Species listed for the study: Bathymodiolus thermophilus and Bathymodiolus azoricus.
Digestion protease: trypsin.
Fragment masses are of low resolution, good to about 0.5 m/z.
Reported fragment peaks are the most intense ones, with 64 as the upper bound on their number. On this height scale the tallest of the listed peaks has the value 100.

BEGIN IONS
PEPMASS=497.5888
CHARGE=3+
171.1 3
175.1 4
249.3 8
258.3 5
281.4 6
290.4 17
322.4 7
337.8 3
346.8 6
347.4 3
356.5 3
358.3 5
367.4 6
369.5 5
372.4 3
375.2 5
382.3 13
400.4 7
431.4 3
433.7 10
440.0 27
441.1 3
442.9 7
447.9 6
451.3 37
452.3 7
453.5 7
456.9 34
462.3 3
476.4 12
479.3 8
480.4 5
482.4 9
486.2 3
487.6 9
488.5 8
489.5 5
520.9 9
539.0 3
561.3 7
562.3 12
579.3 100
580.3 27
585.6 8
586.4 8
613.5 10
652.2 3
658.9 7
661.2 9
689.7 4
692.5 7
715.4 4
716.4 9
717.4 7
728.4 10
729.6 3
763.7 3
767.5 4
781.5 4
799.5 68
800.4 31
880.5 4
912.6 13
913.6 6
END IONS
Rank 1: NEGRVRSLQEM[Oxidation]R
Posterior probability: 95%
Mods: oxidation on M11
Molecular formula: C58H103N23O21S
Calculated monoisotopic mass: 1489.7420 Da
Explained intensity: 61%
Bond coverage: 4 of 11
Measured neutral mass: 1489.745 Da
Peak assignments: 175.1 [y1]; 290.4 [y4^2]; 400.4 [b7^2]; 440.0 [b11^3]; 451.3 [y3]; 452.3 [y3+i]; 456.9 [b8^2]; 520.9 [b9^2]; 561.3 [y4-18]; 562.3 [y4-17]; 579.3 [y4]; 580.3 [y4+i]; 658.9 [b11^2]; 692.5 [y5]; 799.5 [b7]; 800.4 [b7+i]; 912.6 [b8]; 913.6 [b8+i]